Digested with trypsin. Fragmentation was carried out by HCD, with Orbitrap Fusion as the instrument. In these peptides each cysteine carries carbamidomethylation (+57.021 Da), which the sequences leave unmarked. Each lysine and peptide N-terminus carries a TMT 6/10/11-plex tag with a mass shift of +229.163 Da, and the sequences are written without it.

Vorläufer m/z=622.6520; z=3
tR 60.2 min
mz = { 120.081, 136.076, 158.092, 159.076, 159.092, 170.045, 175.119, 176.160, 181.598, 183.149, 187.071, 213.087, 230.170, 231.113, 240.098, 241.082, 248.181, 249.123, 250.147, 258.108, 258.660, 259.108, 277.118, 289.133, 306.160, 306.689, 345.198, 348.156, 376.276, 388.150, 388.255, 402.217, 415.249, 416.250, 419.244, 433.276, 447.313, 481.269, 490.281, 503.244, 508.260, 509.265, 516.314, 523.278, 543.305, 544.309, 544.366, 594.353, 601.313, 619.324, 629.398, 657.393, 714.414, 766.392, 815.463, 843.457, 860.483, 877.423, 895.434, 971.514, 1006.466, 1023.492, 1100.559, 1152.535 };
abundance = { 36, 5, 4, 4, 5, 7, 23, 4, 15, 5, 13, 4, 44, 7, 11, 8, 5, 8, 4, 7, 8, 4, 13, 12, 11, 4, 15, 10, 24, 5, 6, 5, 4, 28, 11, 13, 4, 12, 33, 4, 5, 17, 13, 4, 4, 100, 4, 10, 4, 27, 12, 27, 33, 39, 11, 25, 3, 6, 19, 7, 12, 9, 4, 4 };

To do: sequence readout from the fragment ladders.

For the precursor at m/z 622.6520 in charge state 3+, the neutral mass is 1864.934 Da.

y ladder (C-terminus first), start = water + proton (19.018):
y1 175.119: +156.101 = R
y2 306.160: +131.041 = M
y3 419.244: +113.084 = L/I
y4 490.281: +71.037 = A
y5 619.324: +129.043 = E
y6 766.392: +147.068 = F
y7 895.434: +129.042 = E
y8 1023.492: +128.058 = Q
y9 1152.535: +129.043 = E
Step from the final y ion to the whole peptide (MH+): 713.41 = residues not identified by this step

b series, read from the N-terminus, starting from a proton (1.007):
b1 416.250: +415.243 = W with the terminal +229.16
b2 544.309: +128.059 = Q
b3 657.393: +113.084 = L/I
b4 714.414: +57.021 = G
b5 843.457: +129.043 = E
b6 971.514: +128.057 = Q
b7 1100.559: +129.045 = E

The peptide in the match is WQIGEQEFEALMR, at 1864.934 Da by calculation. These steps cannot tell L from I.

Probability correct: 99%
Ions assigned: 120.081 is imm(F); 158.092 is y1-NH3; 159.076 is internal GE-CO; 159.092 is imm(W); 175.119 is y1; 187.071 is internal GE; 230.170 is whole tag; 240.098 is internal EQ-H2O; 249.123 is internal EF-CO; 258.108 is internal EQ; 259.108 is internal EF-H2O; 277.118 is internal EF; 289.133 is y2-NH3; 306.160 is y2; 348.156 is internal FEA; 388.255 is a1; 402.217 is y3-NH3; 416.250 is b1; 419.244 is y3; 490.281 is y4; 503.244 is y8-H2O^2; 516.314 is a2; 544.309 is b2; 601.313 is y5-H2O; 619.324 is y5; 629.398 is a3; 657.393 is b3; 714.414 is b4; 766.392 is y6; 815.463 is a5; 843.457 is b5; 877.423 is y7-H2O; 895.434 is y7; 971.514 is b6; 1006.466 is y8-NH3; 1023.492 is y8; 1100.559 is b7; 1152.535 is y9